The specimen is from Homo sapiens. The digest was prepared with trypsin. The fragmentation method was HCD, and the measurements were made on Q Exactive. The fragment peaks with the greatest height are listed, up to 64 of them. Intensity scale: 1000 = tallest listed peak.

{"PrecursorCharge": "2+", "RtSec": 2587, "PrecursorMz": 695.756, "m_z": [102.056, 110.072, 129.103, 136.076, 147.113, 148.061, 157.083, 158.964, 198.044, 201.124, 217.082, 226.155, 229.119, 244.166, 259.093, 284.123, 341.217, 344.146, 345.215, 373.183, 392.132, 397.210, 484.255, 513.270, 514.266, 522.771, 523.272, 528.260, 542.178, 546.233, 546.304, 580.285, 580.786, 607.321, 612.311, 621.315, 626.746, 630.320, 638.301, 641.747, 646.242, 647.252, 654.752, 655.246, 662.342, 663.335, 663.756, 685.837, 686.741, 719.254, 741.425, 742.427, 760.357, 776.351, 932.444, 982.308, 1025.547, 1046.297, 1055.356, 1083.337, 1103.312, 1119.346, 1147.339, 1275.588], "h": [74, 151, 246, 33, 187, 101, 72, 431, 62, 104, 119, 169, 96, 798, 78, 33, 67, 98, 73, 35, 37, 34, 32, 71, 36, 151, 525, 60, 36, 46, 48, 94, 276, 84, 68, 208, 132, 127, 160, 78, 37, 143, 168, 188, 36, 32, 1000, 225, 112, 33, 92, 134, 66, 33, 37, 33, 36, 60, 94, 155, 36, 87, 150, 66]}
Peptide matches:
1. RSEC(+45.99)NM(+15.99)C(+45.99)NTPK | 99%
Elemental formula: C50H87N17O19S5
Explained intensity: 35%
Measured neutral mass: 1389.497 Da
Annotated peaks: [(102.06, "imm(E)"), (129.10, "y1-H2O"), (147.11, "y1"), (226.16, "y2-H2O"), (244.17, "y2"), (345.22, "y3"), (373.18, "b3"), (392.13, "b6 2+"), (663.76, "precursor-CH4SO 2+"), (1046.30, "b8"), (1119.35, "a9"), (1147.34, "b9")]